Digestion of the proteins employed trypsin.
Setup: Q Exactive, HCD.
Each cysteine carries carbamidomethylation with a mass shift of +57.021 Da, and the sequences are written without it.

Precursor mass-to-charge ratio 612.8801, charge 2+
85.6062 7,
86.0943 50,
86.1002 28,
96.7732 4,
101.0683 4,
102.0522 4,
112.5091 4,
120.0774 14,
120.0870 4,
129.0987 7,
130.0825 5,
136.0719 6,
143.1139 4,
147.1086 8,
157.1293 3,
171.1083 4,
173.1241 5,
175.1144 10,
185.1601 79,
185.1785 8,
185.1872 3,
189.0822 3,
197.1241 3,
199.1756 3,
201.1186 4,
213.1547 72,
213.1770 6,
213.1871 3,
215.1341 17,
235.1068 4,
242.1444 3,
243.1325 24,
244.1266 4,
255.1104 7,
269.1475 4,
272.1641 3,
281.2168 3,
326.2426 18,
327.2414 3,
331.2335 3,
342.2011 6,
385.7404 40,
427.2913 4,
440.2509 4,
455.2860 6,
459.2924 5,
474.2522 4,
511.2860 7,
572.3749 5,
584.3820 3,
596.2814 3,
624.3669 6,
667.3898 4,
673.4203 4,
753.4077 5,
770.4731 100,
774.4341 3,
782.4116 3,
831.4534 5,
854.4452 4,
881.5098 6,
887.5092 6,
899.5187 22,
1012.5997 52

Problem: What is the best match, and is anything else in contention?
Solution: LVLEPTLQALK (99%)

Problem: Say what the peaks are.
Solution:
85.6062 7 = none,
86.0943 50 = imm. L/I,
86.1002 28 = none,
96.7732 4 = none,
101.0683 4 = none,
102.0522 4 = none,
112.5091 4 = none,
120.0774 14 = none,
120.0870 4 = none,
129.0987 7 = none,
130.0825 5 = none,
136.0719 6 = none,
143.1139 4 = none,
147.1086 8 = none,
157.1293 3 = none,
171.1083 4 = none,
173.1241 5 = none,
175.1144 10 = none,
185.1601 79 = none,
185.1785 8 = none,
185.1872 3 = none,
189.0822 3 = none,
197.1241 3 = none,
199.1756 3 = none,
201.1186 4 = none,
213.1547 72 = none,
213.1770 6 = none,
213.1871 3 = none,
215.1341 17 = none,
235.1068 4 = none,
242.1444 3 = none,
243.1325 24 = internal LE,
244.1266 4 = none,
255.1104 7 = none,
269.1475 4 = none,
272.1641 3 = none,
281.2168 3 = none,
326.2426 18 = b3,
327.2414 3 = none,
331.2335 3 = y3,
342.2011 6 = internal VLE,
385.7404 40 = y7 2+,
427.2913 4 = a4,
440.2509 4 = internal PTLQ,
455.2860 6 = b4,
459.2924 5 = y4,
474.2522 4 = none,
511.2860 7 = internal PTLQA,
572.3749 5 = y5,
584.3820 3 = none,
596.2814 3 = none,
624.3669 6 = internal PTLQAL,
667.3898 4 = none,
673.4203 4 = y6,
753.4077 5 = none,
770.4731 100 = y7,
774.4341 3 = none,
782.4116 3 = none,
831.4534 5 = none,
854.4452 4 = none,
881.5098 6 = y8-H2O,
887.5092 6 = none,
899.5187 22 = y8,
1012.5997 52 = y9

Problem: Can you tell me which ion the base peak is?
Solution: Ion: y7. m/z: 770.4731. Corresponds to the last 7 residues (PTLQALK), charge 1+.